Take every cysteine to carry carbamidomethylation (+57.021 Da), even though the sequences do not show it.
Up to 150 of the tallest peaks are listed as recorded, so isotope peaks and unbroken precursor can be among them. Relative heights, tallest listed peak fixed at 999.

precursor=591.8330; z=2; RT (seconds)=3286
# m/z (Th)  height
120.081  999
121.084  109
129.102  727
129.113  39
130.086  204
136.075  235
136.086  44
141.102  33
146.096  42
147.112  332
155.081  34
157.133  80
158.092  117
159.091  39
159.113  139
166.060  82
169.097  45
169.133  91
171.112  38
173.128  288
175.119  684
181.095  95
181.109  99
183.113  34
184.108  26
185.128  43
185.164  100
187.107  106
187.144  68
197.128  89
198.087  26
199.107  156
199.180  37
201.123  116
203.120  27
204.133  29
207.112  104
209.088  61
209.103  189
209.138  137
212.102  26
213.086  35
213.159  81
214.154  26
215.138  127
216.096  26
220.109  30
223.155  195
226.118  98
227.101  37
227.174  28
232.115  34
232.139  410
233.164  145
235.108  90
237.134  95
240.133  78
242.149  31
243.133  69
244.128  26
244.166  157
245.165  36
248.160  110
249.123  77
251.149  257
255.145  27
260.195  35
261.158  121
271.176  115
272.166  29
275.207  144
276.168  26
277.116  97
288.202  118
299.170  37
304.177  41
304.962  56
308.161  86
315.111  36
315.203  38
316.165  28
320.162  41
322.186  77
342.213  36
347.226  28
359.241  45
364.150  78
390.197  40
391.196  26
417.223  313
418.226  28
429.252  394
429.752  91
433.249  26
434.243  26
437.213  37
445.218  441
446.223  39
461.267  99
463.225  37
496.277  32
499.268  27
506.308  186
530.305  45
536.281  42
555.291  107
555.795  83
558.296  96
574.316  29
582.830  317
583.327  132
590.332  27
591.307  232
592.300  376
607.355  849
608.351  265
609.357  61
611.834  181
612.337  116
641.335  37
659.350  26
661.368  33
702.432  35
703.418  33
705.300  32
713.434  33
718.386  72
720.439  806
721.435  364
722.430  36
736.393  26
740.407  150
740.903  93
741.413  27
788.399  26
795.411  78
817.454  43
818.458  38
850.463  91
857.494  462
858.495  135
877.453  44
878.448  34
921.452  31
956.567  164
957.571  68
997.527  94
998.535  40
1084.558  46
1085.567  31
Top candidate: EPVHLTFALR (99%)
Modifications: none | Calculated mass: 1181.6557 Da | Matched intensity: 47% | Cleavages seen: 8 of 9 | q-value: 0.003 | Source protein: Proliferating cell nuclear antigen (Pcna, P17918) | Specificity: one end was not made by the enzyme
Ion assignments:
immonium F 120.081
immonium F isotope 121.084
immonium R 129.113
int AL-CO 157.133
y1-NH3 158.092
int PV-CO 169.133
y1 175.119
int AL 185.128
int LT-CO 187.144
int PV 197.128
a2 199.107
int VH-CO 209.138
int LT 215.138
int HL-CO 223.155
b2 227.101
int VH 237.134
int TF 249.123
int HL 251.149
y2-NH3 271.176
y2 288.202
y5^2 304.177
b3-H2O 308.161
int TFA 320.162
y3-NH3 342.213
y3 359.241
y7^2 429.252
y7^2 isotope 429.752
b4-H2O 445.218
b4-H2O isotope 446.223
b4 463.225
int HLTF 499.268
y4 506.308
b5-H2O 558.296
prec-H2O^2 582.830
prec-H2O^2 isotope 583.327
y5 607.355
b6-H2O 659.350
y6-H2O 702.432
y6-NH3 703.418
y6 720.439
y7 857.494
y7 isotope 858.495
b8-H2O 877.453
y8 956.567
y8 isotope 957.571

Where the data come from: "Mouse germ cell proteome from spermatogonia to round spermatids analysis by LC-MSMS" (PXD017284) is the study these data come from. Source organism: Mus musculus. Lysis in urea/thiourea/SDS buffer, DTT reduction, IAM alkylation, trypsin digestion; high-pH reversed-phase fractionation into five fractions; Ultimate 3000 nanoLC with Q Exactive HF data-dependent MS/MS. Conditions of this sample: material: male germ cells; fraction: fraction 4. Protein cleavage by trypsin. Spectra were acquired by HCD fragmentation; the instrument was Q Exactive HF.